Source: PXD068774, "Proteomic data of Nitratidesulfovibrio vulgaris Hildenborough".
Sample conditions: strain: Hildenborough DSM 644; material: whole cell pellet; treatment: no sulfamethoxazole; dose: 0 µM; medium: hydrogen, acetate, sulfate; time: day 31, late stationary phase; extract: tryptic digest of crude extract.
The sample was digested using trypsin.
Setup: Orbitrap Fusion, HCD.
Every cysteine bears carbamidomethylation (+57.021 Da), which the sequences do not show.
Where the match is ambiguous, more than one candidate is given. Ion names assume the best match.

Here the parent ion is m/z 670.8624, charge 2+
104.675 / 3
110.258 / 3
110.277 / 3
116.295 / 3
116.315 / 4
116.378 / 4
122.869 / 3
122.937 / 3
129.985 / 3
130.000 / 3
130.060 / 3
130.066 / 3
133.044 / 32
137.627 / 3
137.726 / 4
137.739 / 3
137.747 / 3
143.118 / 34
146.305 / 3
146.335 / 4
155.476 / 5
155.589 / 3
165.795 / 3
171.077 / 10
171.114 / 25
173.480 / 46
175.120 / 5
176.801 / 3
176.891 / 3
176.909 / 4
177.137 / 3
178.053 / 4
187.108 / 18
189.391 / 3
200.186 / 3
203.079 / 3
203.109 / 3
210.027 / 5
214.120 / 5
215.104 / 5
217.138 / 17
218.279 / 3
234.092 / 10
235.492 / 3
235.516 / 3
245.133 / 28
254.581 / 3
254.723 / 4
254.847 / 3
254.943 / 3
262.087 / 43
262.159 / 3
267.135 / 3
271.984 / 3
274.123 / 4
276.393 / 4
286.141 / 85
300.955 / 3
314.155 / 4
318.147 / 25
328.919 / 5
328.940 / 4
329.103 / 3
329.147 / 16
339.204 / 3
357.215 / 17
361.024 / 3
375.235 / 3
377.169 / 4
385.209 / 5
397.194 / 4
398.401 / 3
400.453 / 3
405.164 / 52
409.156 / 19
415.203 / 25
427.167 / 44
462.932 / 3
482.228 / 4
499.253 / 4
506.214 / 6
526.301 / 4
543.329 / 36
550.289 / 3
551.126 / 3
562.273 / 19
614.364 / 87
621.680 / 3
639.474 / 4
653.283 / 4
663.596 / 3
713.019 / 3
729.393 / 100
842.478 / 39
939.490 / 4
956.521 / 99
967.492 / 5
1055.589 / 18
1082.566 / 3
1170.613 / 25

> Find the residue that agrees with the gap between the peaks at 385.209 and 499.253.
The gap comes to 114.044. The residue that fits is asparagine (N), residue mass 114.043.

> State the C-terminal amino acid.
Arginine, R.

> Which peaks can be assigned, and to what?
mz,ion
175.120,y1
375.235,y3
543.329,y5
614.364,y6
729.393,y7
842.478,y8
956.521,y9
1055.589,y10
1170.613,y11
171.114,b2
286.141,b3
385.209,b4
499.253,b5
526.301,y5-17
939.490,y9-17
482.228,b5-17
143.118,a2
357.215,a4
187.108,int. VD-28
214.120,int. VN
215.104,int. VD
329.147,int. DVN

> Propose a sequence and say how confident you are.
AVDVNIDAPASIR, probability 99%

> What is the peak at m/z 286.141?
mz=286.141; ion=b3; description=the first 3 residues (AVD), charge 1+

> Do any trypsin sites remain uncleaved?
No missed cleavages.

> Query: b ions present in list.
b2, b3, b4 and b5.

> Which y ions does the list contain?
y1, y3, y5, y6, y7, y8, y9, y10 and y11.